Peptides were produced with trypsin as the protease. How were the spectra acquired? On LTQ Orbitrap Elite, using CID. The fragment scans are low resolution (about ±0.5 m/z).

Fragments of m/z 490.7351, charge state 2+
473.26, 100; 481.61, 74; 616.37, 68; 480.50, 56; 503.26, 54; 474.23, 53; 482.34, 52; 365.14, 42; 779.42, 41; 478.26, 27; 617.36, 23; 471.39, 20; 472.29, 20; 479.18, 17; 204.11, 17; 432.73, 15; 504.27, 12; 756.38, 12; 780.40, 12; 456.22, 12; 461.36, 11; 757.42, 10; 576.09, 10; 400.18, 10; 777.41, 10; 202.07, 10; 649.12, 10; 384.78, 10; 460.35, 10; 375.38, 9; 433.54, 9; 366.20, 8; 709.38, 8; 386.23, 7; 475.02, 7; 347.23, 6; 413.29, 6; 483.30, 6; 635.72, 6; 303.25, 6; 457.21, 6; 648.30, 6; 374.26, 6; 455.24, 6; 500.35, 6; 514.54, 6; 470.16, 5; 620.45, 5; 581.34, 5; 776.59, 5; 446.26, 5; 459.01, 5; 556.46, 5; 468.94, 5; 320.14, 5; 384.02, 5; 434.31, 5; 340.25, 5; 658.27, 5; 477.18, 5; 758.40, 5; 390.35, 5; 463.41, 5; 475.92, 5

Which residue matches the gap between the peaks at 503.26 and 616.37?
Peak-to-peak difference 113.11; matches leucine or isoleucine (L/I), residue mass 113.08.

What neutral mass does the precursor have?
The calculation (m/z − 1.00728) × 2 returns 979.456 Da.

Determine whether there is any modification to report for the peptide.
No, none to report.

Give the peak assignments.
202.07: b(2) | 303.25: y(2) | 347.23: b(3)-H2O | 365.14: b(3) | 366.20: b(3)+i | 400.18: y(3) | 478.26: b(4) | 481.61: precursor-H2O²⁺ | 503.26: y(4) | 504.27: y(4)+i | 581.34: b(5) | 616.37: y(5) | 617.36: y(5)+i | 779.42: y(6) | 780.40: y(6)+i

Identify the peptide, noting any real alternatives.
NSYICPQR
ID confidence: 0.99

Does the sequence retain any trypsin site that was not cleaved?
There are none.

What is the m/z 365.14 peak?
m/z 365.14 is labelled b(3), which refers to the first 3 residues (NSY), charge 1+.

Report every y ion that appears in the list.
y2, y3, y4, y5 and y6.